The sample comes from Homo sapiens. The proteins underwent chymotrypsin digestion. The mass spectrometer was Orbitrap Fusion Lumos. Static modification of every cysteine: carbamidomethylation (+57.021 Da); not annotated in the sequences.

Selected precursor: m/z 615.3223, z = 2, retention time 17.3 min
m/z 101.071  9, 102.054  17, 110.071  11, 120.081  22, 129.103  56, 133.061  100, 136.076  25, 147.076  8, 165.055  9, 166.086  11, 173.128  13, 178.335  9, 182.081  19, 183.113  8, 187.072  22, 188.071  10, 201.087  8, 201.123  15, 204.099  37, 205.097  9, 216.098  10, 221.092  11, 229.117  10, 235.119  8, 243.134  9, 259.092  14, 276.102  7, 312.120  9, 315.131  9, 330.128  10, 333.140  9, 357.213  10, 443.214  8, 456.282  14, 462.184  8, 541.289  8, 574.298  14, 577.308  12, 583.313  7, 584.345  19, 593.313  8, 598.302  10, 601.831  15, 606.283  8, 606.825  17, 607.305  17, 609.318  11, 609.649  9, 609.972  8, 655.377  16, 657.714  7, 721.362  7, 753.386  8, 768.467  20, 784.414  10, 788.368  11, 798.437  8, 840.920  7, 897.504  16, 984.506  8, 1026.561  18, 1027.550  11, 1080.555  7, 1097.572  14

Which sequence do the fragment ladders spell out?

The neutral mass of the precursor (m/z 615.3223, 2+) is 1228.630 Da.

y fragments, read from the C-terminus, starting with one water and one proton (19.018):
y1 133.061: +114.043 = N
y2 204.099: +71.038 = A
y3 333.140: +129.041 = E
y4 462.184: +129.044 = E
End of the y ladder to MH+: 767.45 = a gap of unknown composition

The b-ion series, read from the N-terminus, with a start of 1.007 (one proton):
b2 229.117: +228.110 = a gap consistent with D + L/I, or E + V, or M + P
b3 357.213: +128.096 = K
b4 456.282: +99.069 = V
b5 584.345: +128.063 = Q
b6 655.377: +71.032 = A
b7 768.467: +113.090 = L/I
b8 897.504: +129.037 = E
b9 1026.561: +129.057 = E
How far from the last b ion to MH+ minus water? 185.07 = a gap consistent with A + N, or G + Q

These singly charged ions give only part of the sequence: [228.110]KVQALEEAN. Each L may be isoleucine.

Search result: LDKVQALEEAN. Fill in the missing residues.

228.110 Da is LD, whose residues add up to 228.111.
Total: 1228.630 Da calculated, 1228.630 Da from the precursor.

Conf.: 0.99
Annotation: 133.061: y1, 204.099: y2, 333.140: y3, 462.184: y4, 229.117: b2, 357.213: b3, 456.282: b4, 584.345: b5, 655.377: b6, 768.467: b7, 897.504: b8, 1026.561: b9, 1097.572: b10, 187.072: y2-NH3, 315.131: y3-H2O, 984.506: y9-NH3, 1080.555: b10-NH3, 201.123: a2, 312.120: internal EEA-H2O, 330.128: internal EEA, 443.214: internal ALEE, 101.071: imm Q, 102.054: imm E